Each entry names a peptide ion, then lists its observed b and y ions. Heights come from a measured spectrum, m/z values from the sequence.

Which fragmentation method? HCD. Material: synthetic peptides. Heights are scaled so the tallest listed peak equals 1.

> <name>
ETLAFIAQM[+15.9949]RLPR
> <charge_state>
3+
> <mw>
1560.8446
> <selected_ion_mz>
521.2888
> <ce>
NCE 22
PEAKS
231.098 [0.06] <b2>
344.182 [0.02] <b3>
408.729 [0.06] <y6 2+>
444.248 [0.36] <y7 2+>
500.790 [0.66] <y8 2+>
574.324 [1.00] <y9 2+>
609.842 [0.55] <y10 2+>
666.384 [0.32] <y11 2+>
716.908 [0.02] <y12 2+>

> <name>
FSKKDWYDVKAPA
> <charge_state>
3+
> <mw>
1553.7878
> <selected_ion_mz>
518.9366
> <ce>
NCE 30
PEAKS
187.108 [1.00] <y2>
235.108 [0.09] <b2>
258.145 [0.18] <y3>
303.666 [0.04] <b5 2+>
363.203 [0.01] <b3>
382.203 [0.03] <y7 2+>
386.240 [0.11] <y4>
396.706 [0.07] <b6 2+>
475.243 [0.01] <y8 2+>
478.237 [0.12] <b7 2+>
485.308 [0.12] <y5>
491.298 [0.02] <b4>
535.751 [0.17] <b8 2+>
585.285 [0.04] <b9 2+>
596.803 [0.05] <y10 2+>
600.335 [0.17] <y6>
606.325 [0.08] <b5>
649.332 [0.07] <b10 2+>
660.851 [0.10] <y11 2+>
684.851 [0.29] <b11 2+>
704.367 [0.19] <y12 2+>
763.398 [0.06] <y7>
792.404 [0.05] <b6>
955.467 [0.02] <b7>
1070.494 [0.03] <b8>
1169.563 [0.05] <b9>

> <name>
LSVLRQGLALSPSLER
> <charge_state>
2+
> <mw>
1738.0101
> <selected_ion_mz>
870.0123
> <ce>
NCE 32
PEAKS
175.119 [1.00] <y1>
201.123 [0.18] <b2>
300.192 [0.14] <b3>
304.162 [0.06] <y2>
413.276 [0.04] <b4>
417.246 [0.03] <y3>
504.278 [0.03] <y4>
569.377 [0.31] <b5>
601.330 [0.32] <y5>
618.377 [0.02] <b12 2+>
663.878 [0.08] <y12 2+>
688.362 [0.33] <y6>
697.436 [0.08] <b6>
720.420 [0.07] <y13 2+>
754.457 [0.06] <b7>
769.954 [0.04] <y14 2+>
801.446 [0.22] <y7>
813.470 [0.07] <y15 2+>
867.541 [0.11] <b8>
872.484 [0.34] <y8>
938.578 [0.21] <b9>
985.568 [0.10] <y9>
1042.589 [0.48] <y10>
1051.662 [0.28] <b10>
1138.694 [0.45] <b11>
1170.648 [0.53] <y11>
1322.779 [0.09] <b13>
1435.863 [0.04] <b14>
1538.901 [0.03] <y14>
1564.906 [0.37] <b15>

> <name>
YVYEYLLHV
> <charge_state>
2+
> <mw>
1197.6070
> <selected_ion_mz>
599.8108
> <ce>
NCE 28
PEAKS
255.145 [0.29] <y2>
263.139 [0.39] <b2>
368.229 [0.10] <y3>
426.202 [0.03] <b3>
468.745 [0.06] <y7 2+>
481.313 [0.07] <y4>
541.271 [0.01] <b8 2+>
555.245 [0.03] <b4>
644.377 [0.24] <y5>
773.419 [0.19] <y6>
936.483 [1.00] <y7>
1035.551 [0.08] <y8>